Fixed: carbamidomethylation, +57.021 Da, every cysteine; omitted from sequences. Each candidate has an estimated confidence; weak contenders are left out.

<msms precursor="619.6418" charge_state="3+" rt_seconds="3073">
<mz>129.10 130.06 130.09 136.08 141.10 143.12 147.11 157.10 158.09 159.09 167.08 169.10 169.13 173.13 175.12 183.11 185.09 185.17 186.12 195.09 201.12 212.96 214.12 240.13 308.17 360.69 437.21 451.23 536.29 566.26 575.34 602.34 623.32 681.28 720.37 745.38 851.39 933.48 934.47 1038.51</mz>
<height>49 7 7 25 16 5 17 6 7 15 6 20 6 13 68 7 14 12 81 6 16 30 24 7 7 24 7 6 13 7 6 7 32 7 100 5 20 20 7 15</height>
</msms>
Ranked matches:
#1 NVLGHM[+15.9949]QQGGVPSVFDR (high, 90%)
Monoisotopic mass: 1855.8999 Da | Error: +2.0 ppm | Share of listed intensity explained: 62% | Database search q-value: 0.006 | Precursor neutral mass: 1855.904 Da | Order taken from the database: N1-V2, L3-Q8, G9-V11, F15-D16
Fragment ions: internal-GV-CO 129.10; internal-GV 157.10; y1-NH3 158.09; internal-PS-H2O 167.08; y1 175.12; internal-PS 185.09; a2 186.12; internal-GH 195.09; b2 214.12; internal-LGH 308.17; y6^2 360.69; y3 437.21; y4 536.29; y5 623.32; y6 720.37; y9 933.48

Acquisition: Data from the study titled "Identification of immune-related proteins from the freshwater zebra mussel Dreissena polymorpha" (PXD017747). Biological source: Dreissena polymorpha. Enzyme: trypsin. The spectra were recorded on Q Exactive HF.